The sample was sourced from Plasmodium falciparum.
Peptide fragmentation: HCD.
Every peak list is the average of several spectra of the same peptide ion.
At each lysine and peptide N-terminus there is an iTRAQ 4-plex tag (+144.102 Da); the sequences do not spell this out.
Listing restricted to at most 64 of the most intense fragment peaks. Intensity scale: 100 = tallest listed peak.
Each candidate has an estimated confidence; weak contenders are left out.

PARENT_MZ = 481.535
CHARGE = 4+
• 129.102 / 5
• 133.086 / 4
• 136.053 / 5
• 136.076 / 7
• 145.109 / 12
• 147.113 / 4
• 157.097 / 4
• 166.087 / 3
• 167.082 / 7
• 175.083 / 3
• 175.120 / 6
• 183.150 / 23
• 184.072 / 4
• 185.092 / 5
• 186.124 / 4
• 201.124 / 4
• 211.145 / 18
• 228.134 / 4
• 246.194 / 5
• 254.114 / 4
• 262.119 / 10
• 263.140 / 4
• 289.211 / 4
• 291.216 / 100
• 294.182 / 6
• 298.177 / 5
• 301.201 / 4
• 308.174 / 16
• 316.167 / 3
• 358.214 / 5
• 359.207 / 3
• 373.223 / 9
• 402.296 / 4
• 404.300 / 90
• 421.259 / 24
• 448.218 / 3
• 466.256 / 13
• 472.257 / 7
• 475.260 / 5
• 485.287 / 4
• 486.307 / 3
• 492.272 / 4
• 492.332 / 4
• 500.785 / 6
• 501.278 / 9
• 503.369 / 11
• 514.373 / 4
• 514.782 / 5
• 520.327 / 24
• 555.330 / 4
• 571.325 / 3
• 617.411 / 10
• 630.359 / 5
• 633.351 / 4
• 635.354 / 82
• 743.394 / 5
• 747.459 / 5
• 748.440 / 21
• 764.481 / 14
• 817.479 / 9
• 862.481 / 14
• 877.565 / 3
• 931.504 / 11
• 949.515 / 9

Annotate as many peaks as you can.
y1 = 291.22, y2 = 404.30, y3 = 503.37, y4 = 617.41, y5 = 764.48, y6 = 877.57, b1 = 308.17, b2 = 421.26, b3 = 520.33, b4 = 635.35, b5 = 748.44, b6 = 862.48, b7 = 949.52, y5-NH3 = 747.46, b7-H2O = 931.50, a3 = 492.33, internal SP-CO = 157.10, internal SP-H2O = 167.08, internal PL-CO = 183.15, internal SP = 185.09, internal PL = 211.15, internal LN = 228.13, internal FN = 262.12, internal SPL = 298.18, internal PLF = 358.21, internal PLFN = 472.26, internal PLFNV = 571.33, Y immonium = 136.08, cleaved tag = 145.11

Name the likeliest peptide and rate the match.
YLVDLNSPLFNVLK
Match confidence: very high

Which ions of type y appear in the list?
y1, y2, y3, y4, y5 and y6.